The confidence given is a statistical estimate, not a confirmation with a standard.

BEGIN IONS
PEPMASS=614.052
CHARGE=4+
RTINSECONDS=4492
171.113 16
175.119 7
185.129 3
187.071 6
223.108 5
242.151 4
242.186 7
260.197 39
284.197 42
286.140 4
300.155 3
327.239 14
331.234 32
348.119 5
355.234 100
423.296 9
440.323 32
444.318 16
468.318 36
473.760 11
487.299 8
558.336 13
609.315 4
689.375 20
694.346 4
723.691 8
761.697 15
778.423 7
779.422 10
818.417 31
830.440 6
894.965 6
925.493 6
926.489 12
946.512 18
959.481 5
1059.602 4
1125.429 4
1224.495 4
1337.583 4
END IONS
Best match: GLDSYEEKEDEVIKEMAAQIR 99%
PTMs: none
Calculated monoisotopic mass: 2452.1792 Da
Cleavages seen: 13 of 20
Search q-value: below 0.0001
Protein match: Centrosomal AT-AC splicing factor (Cenatac, Q4VA36)
Protein's organism: Mus musculus
Precursor neutral mass: 2452.179 Da
Residues whose order the peaks leave open: G1-L2, K8-V12, A18-I20
Fragment assignments: 171.113 (b2) | 175.119 (y1) | 286.140 (b3) | 473.760 (y8^2) | 487.299 (y4) | 558.336 (y5) | 689.375 (y6) | 694.346 (y17^3) | 761.697 (y19^3) | 818.417 (y7) | 830.440 (y14^2) | 894.965 (y15^2) | 946.512 (y8) | 959.481 (y16^2) | 1059.602 (y9)

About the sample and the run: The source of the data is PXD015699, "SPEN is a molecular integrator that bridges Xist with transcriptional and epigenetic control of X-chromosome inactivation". The biological source of the sample is Mus musculus. For digestion, trypsin was used. The spectra come from Q Exactive HF-X, and fragmentation was by HCD.